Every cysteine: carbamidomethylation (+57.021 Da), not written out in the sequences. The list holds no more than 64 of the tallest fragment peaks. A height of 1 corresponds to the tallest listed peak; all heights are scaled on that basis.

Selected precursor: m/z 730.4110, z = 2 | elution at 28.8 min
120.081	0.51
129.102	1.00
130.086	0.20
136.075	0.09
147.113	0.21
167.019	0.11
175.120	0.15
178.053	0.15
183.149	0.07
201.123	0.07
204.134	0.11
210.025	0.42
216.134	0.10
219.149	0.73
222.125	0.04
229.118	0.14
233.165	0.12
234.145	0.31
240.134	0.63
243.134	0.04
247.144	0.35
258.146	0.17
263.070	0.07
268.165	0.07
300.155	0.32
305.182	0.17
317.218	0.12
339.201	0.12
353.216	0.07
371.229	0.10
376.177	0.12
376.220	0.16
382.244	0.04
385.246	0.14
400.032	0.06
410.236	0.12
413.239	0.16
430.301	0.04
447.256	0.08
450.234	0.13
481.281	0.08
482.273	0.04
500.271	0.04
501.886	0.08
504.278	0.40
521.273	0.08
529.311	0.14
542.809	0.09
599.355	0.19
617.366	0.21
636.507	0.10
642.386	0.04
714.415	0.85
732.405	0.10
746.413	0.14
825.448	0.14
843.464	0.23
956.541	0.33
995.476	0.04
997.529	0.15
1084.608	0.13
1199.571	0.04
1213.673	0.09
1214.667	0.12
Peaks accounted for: 129.102 = y1-H2O | 714.415 = y8 | 219.149 = a2 | 240.134 = internal EK-H2O | 120.081 = Imm-F | 504.278 = b4 | 247.144 = b2 | 956.541 = b8 | 234.145 = y2 | 843.464 = b7 | 617.366 = b5 | 147.113 = y1 | 130.086 = y1-NH3 | 599.355 = b5-H2O | 258.146 = internal EK | 305.182 = y3 | 376.220 = y4 | 229.118 = internal VE | 746.413 = b6 | 825.448 = b7-H2O | 1084.608 = b10 | 339.201 = internal PIGA | 1214.667 = y12 isotope | 216.134 = y2-H2O | 371.229 = internal EKL | 542.809 = b10^2 | 1213.673 = y12 | 447.256 = y5 | 201.123 = internal VE-CO | 268.165 = internal PIG | 353.216 = internal EKL-H2O | 243.134 = internal LE | 500.271 = internal EKLE
Top hit: FVEKLEPIGAAASK
Assignment confidence: almost certain, 99%
Mods: none; Formula: C67H110N16O20; Precursor mass error: -0.5 ppm; Precursor neutral mass: 1458.807 Da; Order not fixed by the main ion series: F1-V2, E3-K4

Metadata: Derived from Homo sapiens. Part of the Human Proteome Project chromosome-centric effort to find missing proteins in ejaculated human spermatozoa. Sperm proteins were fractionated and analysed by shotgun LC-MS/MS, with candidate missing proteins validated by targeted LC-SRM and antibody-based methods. Sample details: material: ejaculated spermatozoa. The digestion used trypsin. Fragmentation = HCD.